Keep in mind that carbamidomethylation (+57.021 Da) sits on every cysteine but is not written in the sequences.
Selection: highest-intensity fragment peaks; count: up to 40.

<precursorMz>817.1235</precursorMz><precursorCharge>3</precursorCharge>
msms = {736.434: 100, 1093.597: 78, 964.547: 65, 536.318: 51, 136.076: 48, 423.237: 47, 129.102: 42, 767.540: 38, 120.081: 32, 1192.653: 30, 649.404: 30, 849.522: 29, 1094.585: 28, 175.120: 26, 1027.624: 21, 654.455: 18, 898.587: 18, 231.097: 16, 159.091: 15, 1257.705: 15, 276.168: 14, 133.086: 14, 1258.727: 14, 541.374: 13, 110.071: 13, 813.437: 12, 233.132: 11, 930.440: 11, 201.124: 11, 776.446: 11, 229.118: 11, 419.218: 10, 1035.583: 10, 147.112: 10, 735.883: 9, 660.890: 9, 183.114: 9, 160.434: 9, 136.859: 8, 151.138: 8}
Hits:
1. KVLSILLMETEVEDLSLIFTR - 0.99
PTMs: none | Molecular formula: C111H189N25O34S | Calculated monoisotopic mass: 2448.3549 Da | Error: -2.6 ppm | Share of listed intensity explained: 70% | Bonds covered: 15 of 20 | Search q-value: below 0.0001 | Protein: Nucleolar MIF4G domain-containing protein 1 (NOM1, Q5C9Z4) | Measured neutral mass: 2448.349 Da | Order not shown by the fragments: K1-I5, T10-E11
Fragment matches: 120.081 (Imm-F); 175.120 (y1); 183.114 (int. LS-H2O); 201.124 (int. LS); 229.118 (int. EV); 231.097 (int. ET); 276.168 (y2); 423.237 (y3); 536.318 (y4); 541.374 (b5); 649.404 (y5); 654.455 (b6); 736.434 (y6); 767.540 (b7); 849.522 (y7); 898.587 (b8); 964.547 (y8); 1027.624 (b9); 1093.597 (y9); 1192.653 (y10); 1257.705 (b11)

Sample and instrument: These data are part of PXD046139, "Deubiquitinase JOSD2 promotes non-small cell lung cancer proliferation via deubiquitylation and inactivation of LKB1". The sample was taken from Homo sapiens. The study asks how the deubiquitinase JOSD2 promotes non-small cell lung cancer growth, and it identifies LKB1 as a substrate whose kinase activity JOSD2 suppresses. Sample details: material: cell lysate affinity pull-down. Digestion: trypsin. Instrument = Q Exactive Plus; fragmentation = HCD.